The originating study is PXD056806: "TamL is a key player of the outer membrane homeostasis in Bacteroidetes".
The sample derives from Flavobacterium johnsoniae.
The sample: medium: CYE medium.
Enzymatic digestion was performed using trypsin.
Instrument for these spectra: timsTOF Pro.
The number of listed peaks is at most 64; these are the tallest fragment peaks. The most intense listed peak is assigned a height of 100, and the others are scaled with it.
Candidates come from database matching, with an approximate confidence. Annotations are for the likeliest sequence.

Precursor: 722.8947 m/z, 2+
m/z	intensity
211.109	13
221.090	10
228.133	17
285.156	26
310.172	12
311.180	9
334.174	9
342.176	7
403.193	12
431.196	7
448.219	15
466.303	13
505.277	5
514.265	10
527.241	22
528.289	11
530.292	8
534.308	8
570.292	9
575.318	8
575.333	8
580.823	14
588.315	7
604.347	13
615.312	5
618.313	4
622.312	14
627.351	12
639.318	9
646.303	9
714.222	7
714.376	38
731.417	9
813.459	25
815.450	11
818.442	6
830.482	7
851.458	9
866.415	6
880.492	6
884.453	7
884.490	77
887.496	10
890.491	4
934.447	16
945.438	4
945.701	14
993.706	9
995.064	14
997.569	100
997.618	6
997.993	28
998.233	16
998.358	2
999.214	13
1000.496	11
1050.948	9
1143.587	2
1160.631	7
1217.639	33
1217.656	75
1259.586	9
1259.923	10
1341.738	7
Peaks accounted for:
211.109	b2-NH3+
228.133	b2+
285.156	b3+
310.172	y2+
334.174	int. LGY
431.196	b4-NH3+
448.219	b4+
514.265	y4+
580.823	y10++
615.312	b6-NH3+
627.351	y5+
714.376	y6+
731.417	b7+
813.459	y7+
818.442	b8+
884.490	y8+
997.569	y9+
1160.631	y10+
1217.656	y11+
Ranking: {"NLGYLAVSLGFYK": "99%"}
Explained intensity: 51%
Backbone bonds with an ion: 9 of 12
Order not shown by the fragments: N1-L2, G10-F11, Y12-K13